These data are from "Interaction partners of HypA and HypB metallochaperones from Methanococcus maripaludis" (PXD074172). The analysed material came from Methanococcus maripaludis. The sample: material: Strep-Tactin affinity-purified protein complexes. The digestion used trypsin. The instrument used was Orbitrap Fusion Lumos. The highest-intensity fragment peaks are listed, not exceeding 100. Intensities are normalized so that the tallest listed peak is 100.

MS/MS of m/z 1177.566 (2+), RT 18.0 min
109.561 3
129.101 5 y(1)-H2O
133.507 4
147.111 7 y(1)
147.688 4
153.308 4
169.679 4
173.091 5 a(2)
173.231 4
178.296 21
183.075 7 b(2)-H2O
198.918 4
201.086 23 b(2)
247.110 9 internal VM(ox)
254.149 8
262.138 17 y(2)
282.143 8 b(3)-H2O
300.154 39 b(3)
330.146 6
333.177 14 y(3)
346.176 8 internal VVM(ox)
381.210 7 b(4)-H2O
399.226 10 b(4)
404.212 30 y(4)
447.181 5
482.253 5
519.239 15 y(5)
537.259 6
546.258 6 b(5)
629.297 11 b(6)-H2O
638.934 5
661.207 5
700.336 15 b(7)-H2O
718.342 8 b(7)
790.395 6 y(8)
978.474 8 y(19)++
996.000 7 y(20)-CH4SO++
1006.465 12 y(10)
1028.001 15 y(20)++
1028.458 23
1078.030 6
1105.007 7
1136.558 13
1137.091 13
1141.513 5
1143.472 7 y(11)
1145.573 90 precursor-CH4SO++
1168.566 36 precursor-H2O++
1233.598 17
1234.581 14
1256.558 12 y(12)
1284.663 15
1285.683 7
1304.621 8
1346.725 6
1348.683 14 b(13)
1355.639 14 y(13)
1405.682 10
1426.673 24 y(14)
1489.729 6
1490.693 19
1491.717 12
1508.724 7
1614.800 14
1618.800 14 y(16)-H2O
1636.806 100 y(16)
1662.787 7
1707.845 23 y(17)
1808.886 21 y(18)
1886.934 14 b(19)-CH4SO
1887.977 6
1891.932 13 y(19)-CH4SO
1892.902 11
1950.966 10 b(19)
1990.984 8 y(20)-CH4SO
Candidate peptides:
- EAVVM(ox)TAPIAVLDSEASLDAADK + a sodium ion in place of a proton (+21.982 Da) (site open) (0.90)